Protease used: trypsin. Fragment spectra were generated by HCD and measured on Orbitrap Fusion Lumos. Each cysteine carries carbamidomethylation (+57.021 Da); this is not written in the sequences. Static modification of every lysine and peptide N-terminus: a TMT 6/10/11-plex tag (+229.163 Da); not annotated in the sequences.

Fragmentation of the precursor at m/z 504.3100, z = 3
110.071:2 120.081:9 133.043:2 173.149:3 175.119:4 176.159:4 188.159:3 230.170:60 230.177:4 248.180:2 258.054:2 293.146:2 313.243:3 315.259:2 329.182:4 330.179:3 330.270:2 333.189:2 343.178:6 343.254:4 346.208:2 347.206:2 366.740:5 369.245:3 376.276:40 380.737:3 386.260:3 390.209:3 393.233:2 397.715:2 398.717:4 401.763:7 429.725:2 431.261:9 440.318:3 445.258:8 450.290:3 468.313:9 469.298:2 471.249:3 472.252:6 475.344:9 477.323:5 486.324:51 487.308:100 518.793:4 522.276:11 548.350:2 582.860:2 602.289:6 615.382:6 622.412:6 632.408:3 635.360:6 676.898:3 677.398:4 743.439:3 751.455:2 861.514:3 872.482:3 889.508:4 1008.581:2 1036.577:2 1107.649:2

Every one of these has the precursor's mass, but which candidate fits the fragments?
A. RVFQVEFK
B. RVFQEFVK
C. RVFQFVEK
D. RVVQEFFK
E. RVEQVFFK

B
Per candidate, the matched b and y ions number 4 for A, 10 for B, 4 for C, 1 for D and 1 for E.

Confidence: 99%
Interpreted peaks:
120.081,imm. F
230.170,intact tag
376.276,y1+
380.737,b4++
445.258,b5++
468.313,b2-NH3+
475.344,y2+
518.793,b6++
615.382,b3-NH3+
622.412,y3+
632.408,b3+
743.439,b4-NH3+
751.455,y4+
861.514,a5+
872.482,b5-NH3+
889.508,b5+
1008.581,a6+
1036.577,b6+
1107.649,y7-H2O+